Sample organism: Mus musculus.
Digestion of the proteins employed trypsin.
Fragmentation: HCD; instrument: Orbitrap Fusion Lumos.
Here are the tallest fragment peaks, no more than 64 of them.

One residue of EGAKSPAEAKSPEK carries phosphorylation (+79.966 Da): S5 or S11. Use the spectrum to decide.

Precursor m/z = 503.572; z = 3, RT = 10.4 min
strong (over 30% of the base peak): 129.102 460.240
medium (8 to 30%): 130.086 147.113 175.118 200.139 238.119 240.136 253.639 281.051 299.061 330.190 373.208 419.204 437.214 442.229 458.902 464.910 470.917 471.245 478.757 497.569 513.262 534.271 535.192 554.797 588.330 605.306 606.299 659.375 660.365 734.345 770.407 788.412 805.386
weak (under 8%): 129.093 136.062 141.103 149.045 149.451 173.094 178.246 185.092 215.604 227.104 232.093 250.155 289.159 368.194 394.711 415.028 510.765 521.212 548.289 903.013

y4 at 460.240, y6 at 659.375 and y7 at 788.412 can be explained by S5 but not by S11. Site: S5. Peptide: EGAKS[+79.9663]PAEAKSPEK.

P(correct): 99%
Matched peaks:
147.113 y1
373.208 y3
460.240 y4
588.330 y5
659.375 y6
330.190 y6(2+)
788.412 y7
394.711 y7(2+)
478.757 y9(2+)
129.102 y1-H2O
130.086 y1-NH3
442.229 y4-H2O
770.407 y7-H2O
513.262 y10-H3PO4(2+)
368.194 b4-H2O
185.092 b4-NH3(2+)
535.192 b5-H2O
470.917 precursor-H3PO4(3+)
497.569 precursor-H2O(3+)